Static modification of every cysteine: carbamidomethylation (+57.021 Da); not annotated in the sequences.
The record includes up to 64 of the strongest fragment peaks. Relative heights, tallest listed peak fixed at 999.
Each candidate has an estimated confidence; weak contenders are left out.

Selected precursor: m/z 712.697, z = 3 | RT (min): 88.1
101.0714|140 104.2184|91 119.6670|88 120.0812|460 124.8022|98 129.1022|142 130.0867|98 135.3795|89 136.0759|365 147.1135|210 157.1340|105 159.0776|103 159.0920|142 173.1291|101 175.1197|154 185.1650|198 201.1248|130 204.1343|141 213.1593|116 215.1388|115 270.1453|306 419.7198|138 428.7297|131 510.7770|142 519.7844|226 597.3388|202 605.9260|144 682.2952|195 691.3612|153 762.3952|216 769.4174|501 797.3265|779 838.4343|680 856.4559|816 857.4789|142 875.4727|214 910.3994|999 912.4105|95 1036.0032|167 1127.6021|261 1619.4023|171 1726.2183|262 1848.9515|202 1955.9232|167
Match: [Acetyl]-LRDGITASISAVLDCNNFK - 35%
Neutral mass: 2135.069 Da
Ion assignments:
120.0812 Imm-F
129.1022 y1-H2O
130.0867 y1-NH3
147.1135 y1
159.0776 internal-AS
173.1291 internal-SI-CO
185.1650 internal-VL-CO
201.1248 internal-SI
213.1593 internal-VL
215.1388 internal-IT
419.7198 b8-H2O^2
428.7297 b8^2
519.7844 b10-H2O^2
597.3388 b5
682.2952 y5
769.4174 b7
797.3265 y6
838.4343 b8-H2O
856.4559 b8
910.3994 y7
1127.6021 b11

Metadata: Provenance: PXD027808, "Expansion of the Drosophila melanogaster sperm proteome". Taxonomy: Drosophila melanogaster. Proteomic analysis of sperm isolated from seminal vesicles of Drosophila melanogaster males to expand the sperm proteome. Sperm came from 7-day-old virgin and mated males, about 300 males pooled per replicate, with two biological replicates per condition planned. The sample: strain: w1118; material: sperm from seminal vesicles; time: 7 days old; medium: cornmeal medium. Digested with trypsin. The mass spectrometer used for acquisition was Q Exactive.